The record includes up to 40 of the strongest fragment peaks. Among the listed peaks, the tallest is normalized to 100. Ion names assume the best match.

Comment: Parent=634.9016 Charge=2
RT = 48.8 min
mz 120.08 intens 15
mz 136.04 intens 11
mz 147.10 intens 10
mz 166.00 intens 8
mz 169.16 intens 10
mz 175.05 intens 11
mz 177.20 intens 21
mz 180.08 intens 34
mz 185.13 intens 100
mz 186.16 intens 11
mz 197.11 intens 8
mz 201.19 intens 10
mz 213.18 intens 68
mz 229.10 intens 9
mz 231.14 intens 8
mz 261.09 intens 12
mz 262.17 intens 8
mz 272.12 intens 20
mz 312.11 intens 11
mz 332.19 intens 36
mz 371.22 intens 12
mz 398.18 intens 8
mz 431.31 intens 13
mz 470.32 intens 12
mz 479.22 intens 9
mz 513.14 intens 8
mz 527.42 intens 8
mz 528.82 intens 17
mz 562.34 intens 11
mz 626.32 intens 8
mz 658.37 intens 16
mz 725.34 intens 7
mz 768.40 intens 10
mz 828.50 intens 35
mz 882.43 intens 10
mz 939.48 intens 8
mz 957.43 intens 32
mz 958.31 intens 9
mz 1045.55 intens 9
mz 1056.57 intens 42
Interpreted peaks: {"147.10": "y1", "185.13": "a2", "213.18": "b2", "312.11": "b3", "332.19": "y2", "431.31": "y3", "470.32": "y8-H2O++ or a5", "479.22": "y8++", "527.42": "y4-NH3", "528.82": "y9++", "658.37": "y5", "725.34": "b7", "828.50": "y7", "939.48": "y8-H2O", "957.43": "y8", "958.31": "y8 13C", "1056.57": "y9"}
Possible identities:
1. VIVEGINLVK(+57.02)K (prob. 85%)
2. anything else (prob. 15%)
Modified residues: carbamidomethylation on K10
Elemental formula: C58H105N15O16
Calculated monoisotopic mass: 1267.7864 Da
Explained intensity: 61%
Backbone bonds with an ion: 8 of 10
Neutral mass: 1267.789 Da

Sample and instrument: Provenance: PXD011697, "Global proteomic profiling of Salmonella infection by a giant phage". Sample species: Salmonella phage SPN3US. Recorded for this sample: material: cells; medium: M9CA medium with glucose. Protein cleavage by trypsin. Acquisition was done on Orbitrap Fusion Lumos. Low-resolution MS/MS; allow 0.5 m/z on fragment masses.